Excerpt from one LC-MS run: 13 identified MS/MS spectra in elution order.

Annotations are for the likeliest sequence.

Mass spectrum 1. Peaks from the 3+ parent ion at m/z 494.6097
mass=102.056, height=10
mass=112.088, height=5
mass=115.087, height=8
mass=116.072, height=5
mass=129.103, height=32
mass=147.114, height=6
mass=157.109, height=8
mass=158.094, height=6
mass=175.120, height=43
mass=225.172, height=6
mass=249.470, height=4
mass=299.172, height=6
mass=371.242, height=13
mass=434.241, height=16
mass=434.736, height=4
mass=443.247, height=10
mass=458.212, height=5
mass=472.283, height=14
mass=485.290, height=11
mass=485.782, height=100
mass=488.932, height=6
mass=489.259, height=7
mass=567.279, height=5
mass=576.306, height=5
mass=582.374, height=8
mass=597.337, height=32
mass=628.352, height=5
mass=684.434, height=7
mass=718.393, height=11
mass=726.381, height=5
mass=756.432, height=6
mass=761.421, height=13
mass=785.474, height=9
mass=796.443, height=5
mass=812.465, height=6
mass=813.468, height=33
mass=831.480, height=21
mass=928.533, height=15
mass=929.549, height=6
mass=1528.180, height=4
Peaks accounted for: [(175.120, "y_1"), (597.337, "y_5"), (434.241, "b_7-H2O++"), (371.242, "y_3"), (443.247, "b_7++"), (102.056, "immonium E"), (157.109, "y_1-H2O"), (488.932, "precursor-NH3+++"), (756.432, "b_6"), (299.172, "y_5++"), (158.094, "y_1-NH3"), (726.381, "y_6"), (112.088, "immonium R-NH3"), (628.352, "b_5"), (434.736, "b_7-NH3++")]
Suggested sequence: QRLETKEPEPVR
Chance of being right: 90%
Theoretical neutral mass: 1480.7998 Da
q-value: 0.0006
Residues whose order the peaks leave open: Q1-T5, P8-E9, P10-V11

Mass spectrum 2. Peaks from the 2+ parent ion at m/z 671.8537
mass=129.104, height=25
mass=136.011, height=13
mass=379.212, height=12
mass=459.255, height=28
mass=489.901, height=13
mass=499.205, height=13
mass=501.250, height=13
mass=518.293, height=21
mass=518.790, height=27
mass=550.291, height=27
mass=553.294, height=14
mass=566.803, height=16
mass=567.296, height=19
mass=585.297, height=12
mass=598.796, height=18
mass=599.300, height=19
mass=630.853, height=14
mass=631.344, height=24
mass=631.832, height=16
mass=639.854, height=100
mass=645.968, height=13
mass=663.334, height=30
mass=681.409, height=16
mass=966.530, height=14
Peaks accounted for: [(639.854, "precursor-CH4SO++"), (663.334, "precursor-NH3++"), (550.291, "y_9++"), (129.104, "y_1-H2O"), (599.300, "y_10-NH3++"), (598.796, "b_10++"), (681.409, "y_6")]
Suggested sequence: KDM(+15.99)RDHLNGIK
Chance of being right: 90%
Theoretical neutral mass: 1341.6823 Da
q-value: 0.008
Residues whose order the peaks leave open: K1-D2, M3-D5, H6-I10

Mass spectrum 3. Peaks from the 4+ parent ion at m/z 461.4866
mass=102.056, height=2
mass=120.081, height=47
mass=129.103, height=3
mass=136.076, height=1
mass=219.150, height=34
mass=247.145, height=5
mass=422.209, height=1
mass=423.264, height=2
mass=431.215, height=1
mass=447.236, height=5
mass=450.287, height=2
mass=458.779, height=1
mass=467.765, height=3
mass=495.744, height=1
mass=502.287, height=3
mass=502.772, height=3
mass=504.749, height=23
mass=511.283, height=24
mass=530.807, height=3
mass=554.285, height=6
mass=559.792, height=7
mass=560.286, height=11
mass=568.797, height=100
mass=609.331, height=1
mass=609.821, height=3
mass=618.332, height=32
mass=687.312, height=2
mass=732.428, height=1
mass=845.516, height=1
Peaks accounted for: [(502.287, "y_9++"), (129.103, "y_1-H2O"), (530.807, "y_10++"), (102.056, "immonium E"), (423.264, "y_7++"), (732.428, "y_6"), (458.779, "y_8++"), (845.516, "y_7"), (136.076, "immonium Y")]
Suggested sequence: IYM(+15.99)EETGSALEEAKKK
Chance of being right: 90%
Theoretical neutral mass: 1841.9081 Da
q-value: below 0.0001
Residues whose order the peaks leave open: I1-T6, E11-K16

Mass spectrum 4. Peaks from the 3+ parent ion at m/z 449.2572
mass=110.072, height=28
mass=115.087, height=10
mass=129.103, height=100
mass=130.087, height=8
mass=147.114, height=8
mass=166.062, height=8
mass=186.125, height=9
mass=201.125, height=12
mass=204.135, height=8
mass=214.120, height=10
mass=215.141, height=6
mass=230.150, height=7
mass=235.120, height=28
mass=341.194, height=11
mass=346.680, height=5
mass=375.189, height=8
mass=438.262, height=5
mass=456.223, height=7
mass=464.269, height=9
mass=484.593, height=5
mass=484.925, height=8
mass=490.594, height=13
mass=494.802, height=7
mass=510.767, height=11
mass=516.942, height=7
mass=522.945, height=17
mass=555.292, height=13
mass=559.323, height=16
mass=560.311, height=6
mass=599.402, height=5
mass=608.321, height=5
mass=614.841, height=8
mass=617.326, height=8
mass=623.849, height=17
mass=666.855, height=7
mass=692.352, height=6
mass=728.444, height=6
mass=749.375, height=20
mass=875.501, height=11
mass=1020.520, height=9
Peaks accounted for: [(129.103, "y_1-H2O"), (623.849, "y_10++"), (559.323, "y_9++"), (201.125, "a_2"), (147.114, "y_1"), (614.841, "y_10-H2O++"), (130.087, "y_1-NH3"), (494.802, "y_8++"), (728.444, "y_6"), (438.262, "y_7++"), (599.402, "y_5")]
Suggested sequence: VEELFEARKPK
Chance of being right: 99%
Theoretical neutral mass: 1344.7402 Da
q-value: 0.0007
Residues whose order the peaks leave open: A7-P10
Probably mixed in: TKPHVNVGTIGHVDHGK, 4+, precursor 449.75. Ions: y_2 204.135, b_2 230.150, y_3 341.194, y_4 456.223, y_5 555.292, y_6 692.352, y_7 749.375, y_10 1020.520

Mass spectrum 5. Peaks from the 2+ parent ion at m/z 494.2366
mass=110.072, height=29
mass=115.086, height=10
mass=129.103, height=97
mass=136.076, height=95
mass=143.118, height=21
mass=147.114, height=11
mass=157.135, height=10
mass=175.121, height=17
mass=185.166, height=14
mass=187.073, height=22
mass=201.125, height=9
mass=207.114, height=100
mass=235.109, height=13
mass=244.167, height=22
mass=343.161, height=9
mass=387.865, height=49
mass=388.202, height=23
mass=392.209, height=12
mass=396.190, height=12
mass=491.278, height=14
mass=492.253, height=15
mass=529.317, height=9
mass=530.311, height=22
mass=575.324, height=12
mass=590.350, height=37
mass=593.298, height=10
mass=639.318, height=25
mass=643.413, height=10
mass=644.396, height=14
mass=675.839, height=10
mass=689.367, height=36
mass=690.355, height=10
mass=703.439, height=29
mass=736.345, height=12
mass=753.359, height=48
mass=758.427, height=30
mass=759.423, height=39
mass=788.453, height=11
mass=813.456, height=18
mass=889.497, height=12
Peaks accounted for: [(207.114, "a_2"), (129.103, "y_1-H2O"), (136.076, "immonium Y"), (753.359, "y_6"), (689.367, "y_6-CH4SO"), (639.318, "y_5"), (244.167, "y_2"), (492.253, "y_4"), (235.109, "b_2"), (736.345, "y_6-NH3"), (575.324, "y_5-CH4SO"), (147.114, "y_1")]
Suggested sequence: AYNFTM(+15.99)PK
Chance of being right: 99%
Theoretical neutral mass: 986.4532 Da
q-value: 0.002
Residues whose order the peaks leave open: A1-Y2, T5-M6

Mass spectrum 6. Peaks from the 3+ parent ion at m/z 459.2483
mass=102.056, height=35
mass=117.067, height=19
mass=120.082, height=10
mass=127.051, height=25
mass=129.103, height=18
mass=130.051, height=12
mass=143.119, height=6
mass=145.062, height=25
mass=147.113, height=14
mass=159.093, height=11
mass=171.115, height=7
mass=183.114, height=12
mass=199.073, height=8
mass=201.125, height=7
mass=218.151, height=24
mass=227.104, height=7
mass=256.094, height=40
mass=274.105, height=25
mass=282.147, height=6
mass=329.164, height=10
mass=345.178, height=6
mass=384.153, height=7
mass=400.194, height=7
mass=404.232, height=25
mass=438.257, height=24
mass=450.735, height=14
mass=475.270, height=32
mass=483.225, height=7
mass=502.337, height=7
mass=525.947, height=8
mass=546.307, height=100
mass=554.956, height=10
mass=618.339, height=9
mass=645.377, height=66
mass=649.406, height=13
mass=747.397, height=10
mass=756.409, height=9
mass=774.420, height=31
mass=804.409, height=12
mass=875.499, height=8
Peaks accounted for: [(102.056, "immonium E"), (218.151, "y_2"), (438.257, "y_8++"), (129.103, "y_1-H2O"), (147.113, "y_1"), (649.406, "y_6"), (120.082, "immonium F"), (875.499, "y_8"), (199.073, "b_2-NH3"), (201.125, "y_2-NH3"), (384.153, "b_4-H2O"), (502.337, "y_5"), (483.225, "b_5-H2O")]
Suggested sequence: QSDAVPEFGVKAK
Chance of being right: 90%
Theoretical neutral mass: 1374.7143 Da
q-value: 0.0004
Residues whose order the peaks leave open: Q1-V5, P6-E7, G9-K11

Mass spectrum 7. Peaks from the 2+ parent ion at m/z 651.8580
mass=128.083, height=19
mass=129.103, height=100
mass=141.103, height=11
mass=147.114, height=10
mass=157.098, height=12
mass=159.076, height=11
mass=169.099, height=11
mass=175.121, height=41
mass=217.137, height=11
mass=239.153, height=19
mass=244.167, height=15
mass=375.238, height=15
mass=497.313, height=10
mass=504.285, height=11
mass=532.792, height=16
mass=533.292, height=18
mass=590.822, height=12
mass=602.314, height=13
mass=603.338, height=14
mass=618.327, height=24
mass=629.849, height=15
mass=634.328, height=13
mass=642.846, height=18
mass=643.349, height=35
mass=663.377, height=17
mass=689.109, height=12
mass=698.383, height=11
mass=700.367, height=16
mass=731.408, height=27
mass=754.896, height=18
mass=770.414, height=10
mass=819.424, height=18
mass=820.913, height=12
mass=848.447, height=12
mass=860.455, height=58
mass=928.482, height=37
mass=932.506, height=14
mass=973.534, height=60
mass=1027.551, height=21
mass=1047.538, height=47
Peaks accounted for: [(1047.538, "y_9"), (175.121, "y_1"), (928.482, "b_8"), (643.349, "precursor-NH3++"), (1027.551, "b_9"), (239.153, "b_2-NH3"), (819.424, "y_7"), (642.846, "precursor-H2O++"), (700.367, "b_6"), (375.238, "y_3"), (932.506, "y_8"), (602.314, "y_10++"), (504.285, "y_4")]
Suggested sequence: VRDLSEVEVTR
Chance of being right: 99%
Theoretical neutral mass: 1301.6939 Da
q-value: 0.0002
Residues whose order the peaks leave open: S5-E6
Probably mixed in: NSKIEISELNR, 2+, precursor 651.86. Ions: y_5 618.327, y_6 731.408, y_7 860.455, y_8 973.534

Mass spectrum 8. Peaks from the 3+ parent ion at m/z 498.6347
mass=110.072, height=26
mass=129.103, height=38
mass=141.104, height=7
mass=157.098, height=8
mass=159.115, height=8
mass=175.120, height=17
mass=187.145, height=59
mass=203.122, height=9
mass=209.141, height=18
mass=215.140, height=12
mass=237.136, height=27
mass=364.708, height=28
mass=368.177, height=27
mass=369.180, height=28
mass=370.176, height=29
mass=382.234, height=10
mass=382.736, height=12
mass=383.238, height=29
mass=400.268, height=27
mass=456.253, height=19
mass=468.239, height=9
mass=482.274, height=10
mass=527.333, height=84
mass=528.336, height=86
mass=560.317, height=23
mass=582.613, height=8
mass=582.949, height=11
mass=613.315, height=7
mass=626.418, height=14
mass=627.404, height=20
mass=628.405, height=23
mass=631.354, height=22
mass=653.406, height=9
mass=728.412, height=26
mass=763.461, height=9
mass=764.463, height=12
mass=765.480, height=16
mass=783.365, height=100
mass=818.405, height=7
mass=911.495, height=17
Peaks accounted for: [(364.708, "y_7++"), (728.412, "y_7"), (560.317, "y_5"), (631.354, "y_6"), (175.120, "y_1"), (653.406, "b_7"), (159.115, "a_2")]
Suggested sequence: SVAKPLGLPAGQVTR
Chance of being right: 90%
Theoretical neutral mass: 1492.8726 Da
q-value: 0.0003
Residues whose order the peaks leave open: S1-G7, G11-T14

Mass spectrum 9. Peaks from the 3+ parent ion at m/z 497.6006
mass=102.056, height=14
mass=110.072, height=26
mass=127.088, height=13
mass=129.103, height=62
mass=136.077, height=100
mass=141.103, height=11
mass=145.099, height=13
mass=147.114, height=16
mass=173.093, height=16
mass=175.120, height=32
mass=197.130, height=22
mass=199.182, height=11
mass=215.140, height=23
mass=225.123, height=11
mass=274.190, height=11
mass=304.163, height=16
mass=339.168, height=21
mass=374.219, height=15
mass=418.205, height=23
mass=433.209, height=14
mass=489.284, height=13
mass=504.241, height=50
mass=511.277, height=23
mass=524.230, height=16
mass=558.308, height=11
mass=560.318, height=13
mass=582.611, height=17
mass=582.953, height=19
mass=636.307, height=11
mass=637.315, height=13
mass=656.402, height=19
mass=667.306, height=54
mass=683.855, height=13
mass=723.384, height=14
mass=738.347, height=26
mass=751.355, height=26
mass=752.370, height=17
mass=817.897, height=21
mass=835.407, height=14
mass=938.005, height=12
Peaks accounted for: [(136.077, "immonium Y"), (667.306, "y_5"), (504.241, "y_4"), (175.120, "y_1"), (738.347, "y_6"), (418.205, "y_7++"), (656.402, "b_6"), (304.163, "y_2"), (835.407, "y_7"), (102.056, "immonium E"), (433.209, "y_3")]
Suggested sequence: VKDLLSPAYAEER
Chance of being right: 98%
Theoretical neutral mass: 1489.7777 Da
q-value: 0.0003
Residues whose order the peaks leave open: V1-S6

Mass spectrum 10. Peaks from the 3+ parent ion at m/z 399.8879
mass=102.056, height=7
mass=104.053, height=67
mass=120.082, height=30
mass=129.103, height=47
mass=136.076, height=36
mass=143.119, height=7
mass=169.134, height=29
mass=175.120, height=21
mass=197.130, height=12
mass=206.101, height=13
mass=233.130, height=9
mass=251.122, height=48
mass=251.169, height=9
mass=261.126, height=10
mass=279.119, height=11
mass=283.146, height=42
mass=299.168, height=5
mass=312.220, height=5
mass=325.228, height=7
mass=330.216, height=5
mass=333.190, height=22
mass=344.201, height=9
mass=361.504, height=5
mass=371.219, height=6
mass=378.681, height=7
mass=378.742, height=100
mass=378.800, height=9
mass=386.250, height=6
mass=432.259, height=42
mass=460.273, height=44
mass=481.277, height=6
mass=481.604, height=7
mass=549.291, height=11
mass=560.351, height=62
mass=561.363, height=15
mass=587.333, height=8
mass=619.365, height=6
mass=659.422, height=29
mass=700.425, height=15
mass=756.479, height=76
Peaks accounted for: [(378.742, "y_7++"), (756.479, "y_7"), (104.053, "immonium M"), (560.351, "y_5"), (251.122, "a_2"), (460.273, "y_8++"), (432.259, "y_4"), (136.076, "immonium Y"), (120.082, "immonium F"), (659.422, "y_6"), (169.134, "int(PV-CO)"), (333.190, "y_3"), (175.120, "y_1"), (197.130, "int(PV)"), (279.119, "b_2"), (261.126, "int(YP)"), (233.130, "int(YP-CO)"), (325.228, "int(PVK)"), (330.216, "y_6++")]
Suggested sequence: MFYPVKVGTR
Chance of being right: 99%
Theoretical neutral mass: 1196.6376 Da
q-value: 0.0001
Residues whose order the peaks leave open: M1-F2, G8-T9

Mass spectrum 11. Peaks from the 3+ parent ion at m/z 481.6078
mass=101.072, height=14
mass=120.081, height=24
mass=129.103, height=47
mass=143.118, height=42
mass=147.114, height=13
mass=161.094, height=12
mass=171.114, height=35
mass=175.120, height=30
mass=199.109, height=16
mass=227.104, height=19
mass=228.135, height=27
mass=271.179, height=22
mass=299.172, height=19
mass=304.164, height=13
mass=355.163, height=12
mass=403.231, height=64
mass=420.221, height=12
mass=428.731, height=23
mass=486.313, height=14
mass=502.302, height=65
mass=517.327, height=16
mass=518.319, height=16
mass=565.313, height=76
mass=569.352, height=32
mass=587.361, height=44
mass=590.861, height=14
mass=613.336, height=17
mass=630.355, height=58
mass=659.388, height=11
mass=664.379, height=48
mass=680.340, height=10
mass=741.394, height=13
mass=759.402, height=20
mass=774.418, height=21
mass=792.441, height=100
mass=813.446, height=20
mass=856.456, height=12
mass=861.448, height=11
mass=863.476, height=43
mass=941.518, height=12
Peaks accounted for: [(502.302, "y_4"), (403.231, "y_3"), (630.355, "y_5"), (587.361, "b_5"), (569.352, "b_5-H2O"), (175.120, "y_1"), (428.731, "y_7++"), (759.402, "y_6"), (227.104, "int(PE)"), (613.336, "y_5-NH3"), (199.109, "int(TP)"), (486.313, "b_4"), (101.072, "immonium Q"), (741.394, "y_6-H2O"), (304.164, "y_2"), (355.163, "int(PEQ)"), (856.456, "y_7"), (420.221, "y_7-NH3++"), (941.518, "b_8")]
Suggested sequence: KLMLTPEQVVER
Chance of being right: 99%
Theoretical neutral mass: 1441.7963 Da
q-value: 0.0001
Residues whose order the peaks leave open: K1-L4
Probably mixed in: VAGAVGFSVR, 2+, precursor 481.78. Ions: b_2 171.114, b_3 228.135, b_4 299.172, y_5 565.313, y_6 664.379, y_8 792.441, y_9 863.476

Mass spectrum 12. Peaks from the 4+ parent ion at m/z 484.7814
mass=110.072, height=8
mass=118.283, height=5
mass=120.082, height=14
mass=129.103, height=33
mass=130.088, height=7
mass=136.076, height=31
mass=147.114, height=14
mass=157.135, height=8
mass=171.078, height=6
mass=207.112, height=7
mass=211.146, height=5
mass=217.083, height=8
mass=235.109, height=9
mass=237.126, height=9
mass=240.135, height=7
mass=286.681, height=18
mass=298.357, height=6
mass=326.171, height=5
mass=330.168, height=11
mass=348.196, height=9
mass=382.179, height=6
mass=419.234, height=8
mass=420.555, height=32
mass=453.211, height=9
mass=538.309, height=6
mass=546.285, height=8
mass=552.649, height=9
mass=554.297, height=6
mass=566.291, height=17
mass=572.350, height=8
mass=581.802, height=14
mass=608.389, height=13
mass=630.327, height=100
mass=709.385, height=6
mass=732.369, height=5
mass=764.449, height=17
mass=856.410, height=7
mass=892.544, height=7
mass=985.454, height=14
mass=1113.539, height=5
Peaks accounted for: [(129.103, "y_1-H2O"), (136.076, "immonium Y"), (764.449, "y_7"), (147.114, "y_1"), (608.389, "y_11++"), (330.168, "b_3"), (217.083, "b_2"), (110.072, "immonium H"), (130.088, "y_1-NH3"), (892.544, "y_8"), (326.171, "int(LDP)")]
Suggested sequence: TDIYLDPLIKPLGVNHK
Chance of being right: 90%
Theoretical neutral mass: 1935.0829 Da
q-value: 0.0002
Residues whose order the peaks leave open: T1-D2, Y4-D6, P7-I9, P11-H16

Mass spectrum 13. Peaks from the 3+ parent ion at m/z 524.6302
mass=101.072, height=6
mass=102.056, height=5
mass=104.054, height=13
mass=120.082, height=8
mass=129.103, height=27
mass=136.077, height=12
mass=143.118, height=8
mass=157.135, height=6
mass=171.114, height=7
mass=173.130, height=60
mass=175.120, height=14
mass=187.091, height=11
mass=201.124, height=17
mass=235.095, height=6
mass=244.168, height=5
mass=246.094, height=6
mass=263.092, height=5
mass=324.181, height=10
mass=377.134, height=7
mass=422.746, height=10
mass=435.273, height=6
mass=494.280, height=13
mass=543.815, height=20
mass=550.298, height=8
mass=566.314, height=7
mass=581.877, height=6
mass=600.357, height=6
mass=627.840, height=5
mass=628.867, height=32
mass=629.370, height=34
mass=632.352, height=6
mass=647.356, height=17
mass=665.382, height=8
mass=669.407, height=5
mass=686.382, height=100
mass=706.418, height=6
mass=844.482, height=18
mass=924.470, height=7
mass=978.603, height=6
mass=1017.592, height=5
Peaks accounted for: [(686.382, "y_13++"), (173.130, "a_2"), (629.370, "y_12++ isotope"), (628.867, "y_12++"), (543.815, "y_10++"), (201.124, "b_2"), (175.120, "y_1"), (494.280, "y_9++"), (143.118, "int(GL-CO)"), (120.082, "immonium F"), (171.114, "int(GL)"), (632.352, "y_5"), (600.357, "y_11++")]
Suggested sequence: SLDGLVAGARNPFVR
Chance of being right: 99%
Theoretical neutral mass: 1570.8580 Da
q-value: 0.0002
Residues whose order the peaks leave open: S1-L2, A7-R10, N11-V14

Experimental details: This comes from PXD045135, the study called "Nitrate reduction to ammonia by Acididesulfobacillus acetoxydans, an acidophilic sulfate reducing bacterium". The origin of the sample is Acididesulfobacillus acetoxydans. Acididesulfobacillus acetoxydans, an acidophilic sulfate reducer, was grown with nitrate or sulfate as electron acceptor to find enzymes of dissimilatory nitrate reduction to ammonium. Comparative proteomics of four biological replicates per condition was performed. Proteins were digested with trypsin. Peptides were fragmented with HCD and the spectra were recorded on Orbitrap Exploris 480.